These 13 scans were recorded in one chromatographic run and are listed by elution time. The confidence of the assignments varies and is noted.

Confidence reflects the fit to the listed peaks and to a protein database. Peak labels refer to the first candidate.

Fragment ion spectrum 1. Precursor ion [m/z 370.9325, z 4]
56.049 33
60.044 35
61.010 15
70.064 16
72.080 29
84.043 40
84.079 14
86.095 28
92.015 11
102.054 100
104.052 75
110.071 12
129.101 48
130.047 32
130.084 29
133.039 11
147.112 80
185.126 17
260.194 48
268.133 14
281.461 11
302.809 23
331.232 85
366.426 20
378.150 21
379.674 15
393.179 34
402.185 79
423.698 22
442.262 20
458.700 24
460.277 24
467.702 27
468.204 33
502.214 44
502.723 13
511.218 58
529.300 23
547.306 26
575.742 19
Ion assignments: y1+ at 147.11 | y2+ at 260.19 | y3+ at 331.23 | y4+ at 460.28 | y5+ at 547.31 | b4+ at 468.20 | b7++ at 402.19 | b8++ at 467.70 | b9++ at 511.22 | b10++ at 575.74 | y1-H2O+ at 129.10 | y1-NH3+ at 130.08 | y4-H2O+ at 442.26 | y5-H2O+ at 529.30 | b7-H2O++ at 393.18 | b8-H2O++ at 458.70 | b9-H2O++ at 502.21 | precursor-H2O++++ at 366.43 | int AL at 185.13 | immonium S at 60.04 | immonium P at 70.06 | immonium V at 72.08 | immonium E-H2O at 84.04 | immonium K-NH3 at 84.08 | immonium L/I at 86.10 | immonium E at 102.05 | immonium M at 104.05 | immonium H at 110.07
Proposed peptide: VC[Carbamidomethyl]HAHPTMSEALK
ID confidence: 0.99
Competing matches: none
Chemical formula: C62H101N19O19S2
Theoretical neutral mass: 1479.6963 Da
Precursor error: +3.1 ppm

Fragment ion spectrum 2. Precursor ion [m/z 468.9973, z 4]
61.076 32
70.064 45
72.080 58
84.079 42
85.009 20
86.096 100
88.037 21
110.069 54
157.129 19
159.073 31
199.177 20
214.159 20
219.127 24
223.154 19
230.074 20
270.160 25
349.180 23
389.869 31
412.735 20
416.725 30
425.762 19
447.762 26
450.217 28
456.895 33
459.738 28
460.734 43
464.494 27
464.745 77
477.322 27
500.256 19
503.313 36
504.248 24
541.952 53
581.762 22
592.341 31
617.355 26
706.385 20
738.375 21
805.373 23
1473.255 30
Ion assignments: y4+ at 500.26 | y7++ at 412.74 | y10+++ at 389.87 | b4+ at 477.32 | b5+ at 592.34 | b6+ at 706.39 | a2+ at 223.15 | precursor-H2O++++ at 464.49 | precursor-NH3++++ at 464.75 | int DN at 230.07 | immonium P at 70.06 | immonium V at 72.08 | immonium K-NH3 at 84.08 | immonium L/I at 86.10 | immonium H at 110.07
Proposed peptide: HILLDNNDNKPVTHSR
ID confidence: 0.90
Competing matches: none
Chemical formula: C79H129N27O26
Theoretical neutral mass: 1871.9602 Da
Precursor error: -0.1 ppm

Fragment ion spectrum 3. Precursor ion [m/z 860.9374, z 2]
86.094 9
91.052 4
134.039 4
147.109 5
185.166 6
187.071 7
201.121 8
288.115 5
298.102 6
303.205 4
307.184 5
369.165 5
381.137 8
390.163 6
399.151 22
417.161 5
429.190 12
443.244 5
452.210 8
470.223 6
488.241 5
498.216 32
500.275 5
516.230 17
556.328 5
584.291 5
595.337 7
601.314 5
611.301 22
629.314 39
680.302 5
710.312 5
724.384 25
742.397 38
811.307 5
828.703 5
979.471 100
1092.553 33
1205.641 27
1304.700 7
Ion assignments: y9+ at 979.47 | y10+ at 1092.55 | y11+ at 1205.64 | y12+ at 1304.70 | b2+ at 187.07 | b4+ at 417.16 | b5+ at 516.23 | b6+ at 629.31 | b7+ at 742.40 | b3-H2O+ at 298.10 | b4-H2O+ at 399.15 | b5-H2O+ at 498.22 | b6-H2O+ at 611.30 | b7-H2O+ at 724.38 | a3+ at 288.12 | a6+ at 601.31 | int PEY at 390.16 | immonium L/I at 86.09
Proposed peptide: EGETVLLPEYGGTEVK
ID confidence: 0.90
Competing matches: none
Chemical formula: C76H121N17O28
Theoretical neutral mass: 1719.8567 Da
Precursor error: +2.1 ppm

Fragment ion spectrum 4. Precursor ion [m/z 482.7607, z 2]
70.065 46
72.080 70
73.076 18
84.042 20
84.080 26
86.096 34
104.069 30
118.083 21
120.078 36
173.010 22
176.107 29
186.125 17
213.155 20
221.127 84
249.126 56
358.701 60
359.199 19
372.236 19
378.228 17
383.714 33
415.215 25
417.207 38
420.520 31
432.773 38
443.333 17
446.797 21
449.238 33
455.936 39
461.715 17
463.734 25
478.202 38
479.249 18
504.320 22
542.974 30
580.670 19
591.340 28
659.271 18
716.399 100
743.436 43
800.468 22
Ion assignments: y4+ at 504.32 | y6+ at 716.40 | y6++ at 358.70 | b2+ at 249.13 | a2+ at 221.13 | immonium P at 70.07 | immonium K-NH3 at 84.08 | immonium L/I at 86.10 | immonium F at 120.08
Proposed peptide: FTPDIFPK
ID confidence: 0.70
Competing matches: none

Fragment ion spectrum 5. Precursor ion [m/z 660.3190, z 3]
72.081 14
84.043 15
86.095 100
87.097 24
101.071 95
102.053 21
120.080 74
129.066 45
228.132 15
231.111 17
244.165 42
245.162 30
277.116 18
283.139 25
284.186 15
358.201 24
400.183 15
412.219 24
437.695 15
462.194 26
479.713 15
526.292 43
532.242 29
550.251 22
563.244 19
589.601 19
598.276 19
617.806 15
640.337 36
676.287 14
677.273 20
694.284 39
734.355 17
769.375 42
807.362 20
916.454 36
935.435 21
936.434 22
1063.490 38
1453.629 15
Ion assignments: y2+ at 244.17 | y5+ at 526.29 | y6+ at 640.34 | y7+ at 769.38 | y8+ at 916.45 | b4+ at 400.18 | b5+ at 563.24 | b6+ at 694.28 | b7+ at 807.36 | b8+ at 935.44 | b9+ at 1063.49 | b12+ at 1453.63 | y4-NH3+ at 412.22 | b6-H2O+ at 676.29 | b6-NH3+ at 677.27 | int FE at 277.12 | int NPA at 283.14 | int PNSY at 462.19 | immonium E-H2O at 84.04 | immonium L/I at 86.10 | immonium Q at 101.07 | immonium F at 120.08 | b8+ 13C at 936.43
Proposed peptide: TPNSYMLQQFENPANPK
ID confidence: 0.99
Competing matches: none
Chemical formula: C87H131N23O28S
Theoretical neutral mass: 1977.9255 Da
Precursor error: +4.9 ppm

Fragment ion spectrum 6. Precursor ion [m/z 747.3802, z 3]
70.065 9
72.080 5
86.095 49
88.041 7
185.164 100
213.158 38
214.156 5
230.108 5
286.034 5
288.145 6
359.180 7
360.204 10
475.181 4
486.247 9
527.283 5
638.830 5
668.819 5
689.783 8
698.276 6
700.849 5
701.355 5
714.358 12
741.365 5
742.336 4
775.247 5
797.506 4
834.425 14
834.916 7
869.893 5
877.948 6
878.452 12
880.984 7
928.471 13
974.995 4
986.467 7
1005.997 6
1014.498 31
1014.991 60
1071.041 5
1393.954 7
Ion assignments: y3+ at 360.20 | y13++ at 700.85 | y16++ at 834.43 | y17++ at 877.95 | y18++ at 928.47 | y20++ at 1014.50 | y21++ at 1071.04 | y21+++ at 714.36 | b2+ at 213.16 | b5+ at 486.25 | y20-NH3++ at 1006.00 | a2+ at 185.16 | precursor-H2O+++ at 741.37 | immonium P at 70.07 | immonium V at 72.08 | immonium L/I at 86.10 | immonium D at 88.04 | y13++ 13C at 701.36 | y17++ 13C at 878.45 | y20++ 13C at 1014.99
Proposed peptide: VIGDTSGPIMGTHLSSVLDNAR
ID confidence: 0.90
Competing matches: none
Chemical formula: C94H158N28O33S
Theoretical neutral mass: 2239.1267 Da
Precursor error: -3.5 ppm

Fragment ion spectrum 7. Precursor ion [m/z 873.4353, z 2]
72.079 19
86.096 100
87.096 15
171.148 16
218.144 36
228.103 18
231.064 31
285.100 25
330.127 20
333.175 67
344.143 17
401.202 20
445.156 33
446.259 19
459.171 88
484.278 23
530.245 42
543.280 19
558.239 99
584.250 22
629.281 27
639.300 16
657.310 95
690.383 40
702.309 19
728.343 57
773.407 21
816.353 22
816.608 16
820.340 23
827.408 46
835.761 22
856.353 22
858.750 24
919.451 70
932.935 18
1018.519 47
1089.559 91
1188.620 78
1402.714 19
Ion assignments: y3+ at 333.18 | y4+ at 446.26 | y6+ at 690.38 | y8+ at 919.45 | y9+ at 1018.52 | y10+ at 1089.56 | y11+ at 1188.62 | y13+ at 1402.71 | b2+ at 231.06 | b3+ at 344.14 | b4+ at 459.17 | b5+ at 558.24 | b6+ at 657.31 | b7+ at 728.34 | b8+ at 827.41 | b6-H2O+ at 639.30 | a5+ at 530.25 | immonium V at 72.08 | immonium L/I at 86.10
Proposed peptide: DDIDVVAVNDPFIDAK
ID confidence: 0.99
Competing matches: none
Chemical formula: C77H120N18O28
Theoretical neutral mass: 1744.8519 Da
Precursor error: +2.3 ppm

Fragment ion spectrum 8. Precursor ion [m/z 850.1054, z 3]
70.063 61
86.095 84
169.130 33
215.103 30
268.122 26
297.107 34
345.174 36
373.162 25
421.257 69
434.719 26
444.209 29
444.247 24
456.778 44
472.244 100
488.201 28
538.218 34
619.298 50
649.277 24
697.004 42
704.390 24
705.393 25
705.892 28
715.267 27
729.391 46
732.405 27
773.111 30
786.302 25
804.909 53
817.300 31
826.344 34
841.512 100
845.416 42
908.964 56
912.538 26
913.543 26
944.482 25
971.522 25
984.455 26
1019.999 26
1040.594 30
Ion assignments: y8+ at 841.51 | y8++ at 421.26 | y9+ at 912.54 | y9++ at 456.78 | y11+ at 1040.59 | y21++ at 908.96 | b5+ at 472.24 | b6+ at 619.30 | b7+ at 732.41 | a5+ at 444.25 | immonium P at 70.06 | immonium L/I at 86.10 | y9+ 13C at 913.54
Proposed peptide: GSDLVFITAGMGGGTGSGAAPVVAQISK
ID confidence: 0.60
Competing matches: none

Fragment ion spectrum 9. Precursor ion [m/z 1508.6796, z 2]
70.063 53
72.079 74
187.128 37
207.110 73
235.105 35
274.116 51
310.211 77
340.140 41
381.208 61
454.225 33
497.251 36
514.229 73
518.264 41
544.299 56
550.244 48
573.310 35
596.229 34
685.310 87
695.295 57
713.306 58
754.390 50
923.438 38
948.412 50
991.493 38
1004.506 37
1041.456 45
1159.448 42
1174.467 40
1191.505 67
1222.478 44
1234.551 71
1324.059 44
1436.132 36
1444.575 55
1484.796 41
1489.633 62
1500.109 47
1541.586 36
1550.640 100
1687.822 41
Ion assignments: y3+ at 381.21 | y4+ at 518.26 | y7+ at 948.41 | y12+ at 1550.64 | b2+ at 235.11 | b5+ at 550.24 | b6+ at 713.31 | b8+ at 923.44 | y9-NH3+ at 1174.47 | b6-H2O+ at 695.30 | b9-H2O+ at 1004.51 | a2+ at 207.11 | a6+ at 685.31 | int PIV at 310.21 | immonium P at 70.06 | immonium V at 72.08
Proposed peptide: SFVSEYPIVSIEDPFDQDDWEHYAK
ID confidence: 0.90
Competing matches: none
Chemical formula: C139H190N30O46
Theoretical neutral mass: 3015.3450 Da
Precursor error: -0.1 ppm

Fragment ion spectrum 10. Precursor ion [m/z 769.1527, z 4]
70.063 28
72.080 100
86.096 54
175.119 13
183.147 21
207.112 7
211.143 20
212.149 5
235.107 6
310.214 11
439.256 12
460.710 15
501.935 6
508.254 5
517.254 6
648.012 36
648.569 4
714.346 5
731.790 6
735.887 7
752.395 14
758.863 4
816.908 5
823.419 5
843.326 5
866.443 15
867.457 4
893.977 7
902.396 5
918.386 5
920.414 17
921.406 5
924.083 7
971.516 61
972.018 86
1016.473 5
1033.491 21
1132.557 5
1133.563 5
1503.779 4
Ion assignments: y1+ at 175.12 | y13+ at 1503.78 | y13++ at 752.40 | y13+++ at 501.94 | y14++ at 816.91 | y15++ at 866.44 | y17++ at 971.52 | y17+++ at 648.01 | b2+ at 235.11 | b9+ at 920.41 | b10+ at 1033.49 | b11+ at 1132.56 | y8-NH3+ at 921.41 | y8-H2O++ at 460.71 | y9-H2O++ at 517.25 | b9-H2O+ at 902.40 | b10-NH3+ at 1016.47 | a2+ at 207.11 | int PI-CO at 183.15 | int PI at 211.14 | int LVP at 310.21 | int PIVE at 439.26 | immonium P at 70.06 | immonium V at 72.08 | immonium L/I at 86.10 | y17++ 13C at 972.02 | b11+ 13C at 1133.56
Proposed peptide: YAAISQDNGLVPIVEPEILLDGDHPIER
ID confidence: 0.90
Competing matches: none
Chemical formula: C137H217N35O45
Theoretical neutral mass: 3072.5768 Da
Precursor error: +1.6 ppm

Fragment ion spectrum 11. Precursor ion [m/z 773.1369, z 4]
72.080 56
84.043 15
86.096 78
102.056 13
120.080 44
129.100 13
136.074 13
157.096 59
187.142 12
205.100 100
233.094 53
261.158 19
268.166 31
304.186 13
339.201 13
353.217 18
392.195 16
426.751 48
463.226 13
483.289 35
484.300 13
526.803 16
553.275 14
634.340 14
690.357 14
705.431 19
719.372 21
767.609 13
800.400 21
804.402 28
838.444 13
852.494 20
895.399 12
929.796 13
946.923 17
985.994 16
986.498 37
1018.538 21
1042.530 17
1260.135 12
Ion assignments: y2+ at 261.16 | y3+ at 392.20 | y4+ at 463.23 | y6+ at 690.36 | y7+ at 804.40 | y9+ at 1018.54 | y18++ at 946.92 | y24++ at 1260.14 | b2+ at 233.09 | b9+ at 838.44 | y1-H2O+ at 129.10 | b6-H2O+ at 553.28 | a2+ at 205.10 | int AVP at 268.17 | int PAAV at 339.20 | immonium V at 72.08 | immonium E-H2O at 84.04 | immonium L/I at 86.10 | immonium E at 102.06 | immonium F at 120.08
Proposed peptide: TMPAAVPAVVFLSGGQSEEEATLNLNAMNK
ID confidence: 0.90
Competing matches: none
Chemical formula: C133H217N35O45S2
Theoretical neutral mass: 3088.5209 Da
Precursor error: -0.8 ppm

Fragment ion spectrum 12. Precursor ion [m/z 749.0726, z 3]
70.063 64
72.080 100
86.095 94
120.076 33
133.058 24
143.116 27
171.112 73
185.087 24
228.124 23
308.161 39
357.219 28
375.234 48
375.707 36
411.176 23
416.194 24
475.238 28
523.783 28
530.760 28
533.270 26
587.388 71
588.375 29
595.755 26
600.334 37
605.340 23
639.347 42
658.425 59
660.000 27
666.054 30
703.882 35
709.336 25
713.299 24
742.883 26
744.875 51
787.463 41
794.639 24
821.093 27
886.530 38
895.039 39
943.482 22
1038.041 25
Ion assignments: y3+ at 375.23 | y5+ at 587.39 | y6+ at 658.43 | y7+ at 787.46 | y8+ at 886.53 | y11++ at 600.33 | y18++ at 1038.04 | b2+ at 171.11 | y3-H2O+ at 357.22 | a2+ at 143.12 | immonium P at 70.06 | immonium V at 72.08 | immonium L/I at 86.10
Proposed peptide: VAPTYHLYTPSEVEAVISRL
ID confidence: 0.90
Competing matches: none
Chemical formula: C103H161N25O31
Theoretical neutral mass: 2244.1790 Da
Precursor error: +7.5 ppm

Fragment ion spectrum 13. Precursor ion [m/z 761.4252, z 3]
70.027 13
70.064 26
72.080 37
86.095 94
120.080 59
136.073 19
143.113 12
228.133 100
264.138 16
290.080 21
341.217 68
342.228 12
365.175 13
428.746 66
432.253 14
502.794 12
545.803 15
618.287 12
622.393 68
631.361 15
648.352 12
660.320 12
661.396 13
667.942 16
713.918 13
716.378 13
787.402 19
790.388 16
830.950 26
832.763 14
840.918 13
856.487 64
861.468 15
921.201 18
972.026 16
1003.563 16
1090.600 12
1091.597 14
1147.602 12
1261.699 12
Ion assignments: y7+ at 856.49 | y7++ at 428.75 | y8+ at 1003.56 | y9+ at 1090.60 | y9++ at 545.80 | y10+ at 1147.60 | y15++ at 830.95 | b2+ at 228.13 | b3+ at 341.22 | b6+ at 622.39 | b13-H2O+ at 1261.70 | immonium P at 70.06 | immonium L/I at 86.10 | immonium F at 120.08 | y9+ 13C at 1091.60
Proposed peptide: LNLPALPTTTIGSFPQTLELR
ID confidence: 0.90
Competing matches: none
Chemical formula: C104H172N26O31
Theoretical neutral mass: 2281.2682 Da
Precursor error: -6.3 ppm

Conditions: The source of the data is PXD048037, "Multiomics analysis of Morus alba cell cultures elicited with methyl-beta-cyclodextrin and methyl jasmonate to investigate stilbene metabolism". The specimen is from Morus alba. Experimental condition: material: suspension culture cells; extract: total protein, phenol extraction, tryptic digest. Digestion of the proteins employed trypsin. MS2 spectra: CID, acquired on 6550 iFunnel Q-TOF LC/MS.